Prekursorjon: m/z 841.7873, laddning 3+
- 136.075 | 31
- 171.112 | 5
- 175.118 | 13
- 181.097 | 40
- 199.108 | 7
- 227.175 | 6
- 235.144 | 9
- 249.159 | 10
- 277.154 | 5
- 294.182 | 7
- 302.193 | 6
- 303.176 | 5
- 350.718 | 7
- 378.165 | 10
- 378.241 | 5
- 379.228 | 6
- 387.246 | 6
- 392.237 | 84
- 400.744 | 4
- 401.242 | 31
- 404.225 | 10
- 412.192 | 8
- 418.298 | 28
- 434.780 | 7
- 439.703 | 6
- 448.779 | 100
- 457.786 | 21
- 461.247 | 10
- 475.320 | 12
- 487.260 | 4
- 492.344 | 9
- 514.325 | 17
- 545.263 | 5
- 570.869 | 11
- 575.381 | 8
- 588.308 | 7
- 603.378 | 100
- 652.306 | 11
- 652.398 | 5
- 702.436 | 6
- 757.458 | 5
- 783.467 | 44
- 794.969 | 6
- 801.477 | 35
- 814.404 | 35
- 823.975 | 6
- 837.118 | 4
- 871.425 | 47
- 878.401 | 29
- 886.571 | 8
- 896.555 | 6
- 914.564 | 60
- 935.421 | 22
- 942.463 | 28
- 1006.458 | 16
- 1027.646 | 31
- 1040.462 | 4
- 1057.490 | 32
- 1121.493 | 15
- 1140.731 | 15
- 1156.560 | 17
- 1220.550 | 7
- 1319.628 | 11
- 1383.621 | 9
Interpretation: (tmtpro)-IGQPTLLLYVDAGPETM(ox)TQR, probability 0.99
Modified residues: a TMTpro tag on the N-terminus and oxidation on M17
Elemental formula: C105[13C]7H184N26[15N]2O35S
Share of listed intensity explained: 67%
Cleavages seen: 16 of 19
Species: Homo sapiens
Observed mass: 2522.340 Da
Stretches of unproven order: P4-T5, P14-E15, T16-M17
Annotation: 175.118 y1, 303.176 y2, 404.225 y3, 652.306 y5, 878.401 y7, 439.703 y7(2+), 935.421 y8, 1006.458 y9, 1121.493 y10, 1220.550 y11, 1383.621 y12, 418.298 b1, 475.320 b2, 603.378 b3, 801.477 b5, 914.564 b6, 1027.646 b7, 1140.731 b8, 487.260 y4-CH4SO, 588.308 y5-CH4SO, 814.404 y7-CH4SO, 871.425 y8-CH4SO, 942.463 y9-CH4SO, 1057.490 y10-CH4SO, 1156.560 y11-CH4SO, 1319.628 y12-CH4SO, 783.467 b5-H2O, 896.555 b6-H2O, 575.381 a3, 886.571 a6, 171.112 int. PT-CO, 181.097 int. PT-H2O, 199.108 int. PT, 227.175 int. LL, 249.159 int. LY-CO, 277.154 int. LY, 378.165 int. YVD, 136.075 imm. Y

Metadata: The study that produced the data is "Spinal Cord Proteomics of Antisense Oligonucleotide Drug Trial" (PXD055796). Sample origin: Homo sapiens. Sample details: run type: fraction series; material: spinal cord tissue; extract: high-pH reversed-phase peptide fraction; fraction: 06. Protein digestion was performed with trypsin. MS2 spectra: HCD, acquired on Orbitrap Astral.